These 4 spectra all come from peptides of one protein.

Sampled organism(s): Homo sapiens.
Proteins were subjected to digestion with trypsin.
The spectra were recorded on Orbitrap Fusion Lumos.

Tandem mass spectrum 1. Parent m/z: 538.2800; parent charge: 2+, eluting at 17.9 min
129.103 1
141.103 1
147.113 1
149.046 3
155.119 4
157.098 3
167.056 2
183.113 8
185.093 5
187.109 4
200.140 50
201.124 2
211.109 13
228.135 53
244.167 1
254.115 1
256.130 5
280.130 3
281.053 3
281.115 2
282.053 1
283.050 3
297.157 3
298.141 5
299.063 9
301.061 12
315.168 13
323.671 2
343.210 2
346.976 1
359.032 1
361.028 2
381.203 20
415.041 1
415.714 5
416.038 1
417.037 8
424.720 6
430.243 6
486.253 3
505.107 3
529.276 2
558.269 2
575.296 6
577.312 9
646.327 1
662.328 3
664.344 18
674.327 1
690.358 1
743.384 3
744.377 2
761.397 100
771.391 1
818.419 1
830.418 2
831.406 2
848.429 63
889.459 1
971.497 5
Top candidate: NLSPSFSRPA
How sure: 0.99
Alternative assignments: none close
Assignments:
  187.109 y(2)
  343.210 y(3)
  430.243 y(4)
  577.312 y(5)
  664.344 y(6)
  761.397 y(7)
  381.203 y(7)++
  848.429 y(8)
  424.720 y(8)++
  228.135 b(2)
  315.168 b(3)
  646.327 b(6)
  889.459 b(8)
  323.671 y(6)-H2O++
  743.384 y(7)-H2O
  744.377 y(7)-NH3
  830.418 y(8)-H2O
  831.406 y(8)-NH3
  415.714 y(8)-H2O++
  211.109 b(2)-NH3
  297.157 b(3)-H2O
  298.141 b(3)-NH3
  200.140 a(2)
  529.276 precursor-H2O++
  157.098 int SP-CO
  183.113 int LS-H2O
  185.093 int SP
  201.124 int LS
  575.296 int PSFSR

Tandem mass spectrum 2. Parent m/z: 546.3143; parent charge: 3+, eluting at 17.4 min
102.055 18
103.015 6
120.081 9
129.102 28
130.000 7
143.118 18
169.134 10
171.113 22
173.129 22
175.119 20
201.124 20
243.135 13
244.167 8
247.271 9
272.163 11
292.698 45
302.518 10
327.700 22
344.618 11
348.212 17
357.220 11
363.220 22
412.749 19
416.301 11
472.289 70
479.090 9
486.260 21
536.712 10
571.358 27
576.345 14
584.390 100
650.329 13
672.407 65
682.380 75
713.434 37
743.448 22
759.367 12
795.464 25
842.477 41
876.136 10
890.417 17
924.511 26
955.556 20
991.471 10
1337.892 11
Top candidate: KVEQ(deam)PVIEEPALKR
How sure: 0.90
Alternative assignments: none close
Assignments:
  175.119 y(1)
  416.301 y(3)
  584.390 y(5)
  292.698 y(5)++
  713.434 y(6)
  842.477 y(7)
  955.556 y(8)
  576.345 y(10)++
  357.220 b(3)
  486.260 b(4)
  682.380 b(6)
  795.464 b(7)
  924.511 b(8)
  348.212 y(6)-H2O++
  243.135 int IE
  102.055 imm(E)

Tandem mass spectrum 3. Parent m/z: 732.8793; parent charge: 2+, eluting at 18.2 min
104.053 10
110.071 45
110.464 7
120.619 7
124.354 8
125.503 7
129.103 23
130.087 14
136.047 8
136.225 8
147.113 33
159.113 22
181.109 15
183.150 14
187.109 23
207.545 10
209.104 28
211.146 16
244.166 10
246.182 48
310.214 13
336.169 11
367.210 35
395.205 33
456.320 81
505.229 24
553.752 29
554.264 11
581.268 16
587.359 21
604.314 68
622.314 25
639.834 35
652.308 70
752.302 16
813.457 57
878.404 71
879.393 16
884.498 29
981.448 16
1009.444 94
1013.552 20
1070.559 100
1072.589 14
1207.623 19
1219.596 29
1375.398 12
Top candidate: SVAHGQ(deam)APEMPLVK
How sure: 0.99
Alternative assignments: none close
Assignments:
  147.113 y(1)
  246.182 y(2)
  456.320 y(4)
  587.359 y(5)
  813.457 y(7)
  884.498 y(8)
  1070.559 y(10)
  1207.623 y(11)
  604.314 y(11)++
  639.834 y(12)++
  187.109 b(2)
  395.205 b(4)
  581.268 b(6)
  652.308 b(7)
  878.404 b(9)
  1009.444 b(10)
  505.229 b(10)++
  553.752 b(11)++
  1219.596 b(12)
  129.103 y(1)-H2O
  130.087 y(1)-NH3
  159.113 a(2)
  367.210 a(4)
  981.448 a(10)
  181.109 int AH-CO
  183.150 int PL-CO
  209.104 int AH
  211.146 int PL
  310.214 int PLV
  104.053 imm(M)
  110.071 imm(H)

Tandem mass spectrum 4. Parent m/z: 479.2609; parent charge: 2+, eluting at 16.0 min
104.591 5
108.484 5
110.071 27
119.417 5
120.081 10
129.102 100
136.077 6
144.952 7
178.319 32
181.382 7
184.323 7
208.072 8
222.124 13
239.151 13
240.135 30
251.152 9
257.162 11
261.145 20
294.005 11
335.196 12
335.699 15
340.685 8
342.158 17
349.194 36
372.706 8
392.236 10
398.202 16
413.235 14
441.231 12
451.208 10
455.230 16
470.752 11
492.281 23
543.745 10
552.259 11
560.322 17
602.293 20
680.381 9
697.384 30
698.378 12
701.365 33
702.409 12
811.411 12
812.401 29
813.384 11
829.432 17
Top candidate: KQVFGHLE
How sure: 0.99
Alternative assignments: none close
Assignments:
  261.145 y(2)
  398.202 y(3)
  455.230 y(4)
  602.293 y(5)
  701.365 y(6)
  829.432 y(7)
  257.162 b(2)
  560.322 b(5)
  697.384 b(6)
  349.194 b(6)++
  811.411 y(7)-H2O
  812.401 y(7)-NH3
  239.151 b(2)-H2O
  240.135 b(2)-NH3
  340.685 b(6)-NH3++
  470.752 precursor-NH3++
  251.152 int HL
  342.158 int FGH
  110.071 imm(H)
  120.081 imm(F)

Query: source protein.
Lysine-rich nucleolar protein 1 (KNOP1, Q1ED39).

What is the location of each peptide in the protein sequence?
SVAHGQAPEMPLVK (52-65), KQVFGHLE (101-108), KVEQPVIEEPALKR (275-288), NLSPSFSRPA (385-394).

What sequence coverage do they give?
Sequence coverage: 46/458 residues, 10%.